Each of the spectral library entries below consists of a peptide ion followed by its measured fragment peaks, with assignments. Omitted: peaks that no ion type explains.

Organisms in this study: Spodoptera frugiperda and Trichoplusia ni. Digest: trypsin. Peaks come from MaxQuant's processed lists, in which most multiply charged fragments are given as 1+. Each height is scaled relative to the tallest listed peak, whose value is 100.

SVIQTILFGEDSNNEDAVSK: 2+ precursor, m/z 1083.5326
(120.081 31) F immonium
(129.102 26) y_1-18
(130.086 15) y_1-17
(147.113 27) y_1
(159.113 40) a_2
(187.108 66) b_2
(187.144 9) TI-28 internal
(197.128 10) TI-18 internal
(212.103 48) QT-18 internal
(215.139 17) TI internal
(216.134 12) y_2-18
(230.113 25) QT internal
(234.145 72) y_2
(242.150 67) IQ internal
(282.181 24) b_3-18
(300.191 38) b_3
(325.187 74) IQT-18 internal
(328.223 13) TIL internal
(333.213 21) y_3
(341.218 9) VIQ internal
(343.197 38) IQT internal
(404.250 33) y_4
(428.250 13) b_4
(456.280 15) IQTI internal
(511.286 78) b_5-18
(519.276 29) y_5
(529.298 32) b_5
(624.371 46) b_6-18
(642.379 8) b_6
(648.321 15) y_6
(762.360 13) y_7
(876.412 8) y_8
(963.442 36) y_9
(1078.462 23) y_10
(1207.496 12) y_11
(1247.509 11) y_12-17
(1264.528 100) y_12
(1411.600 71) y_13
(1524.682 63) y_14
(1637.769 13) y_15
Reliability: 99%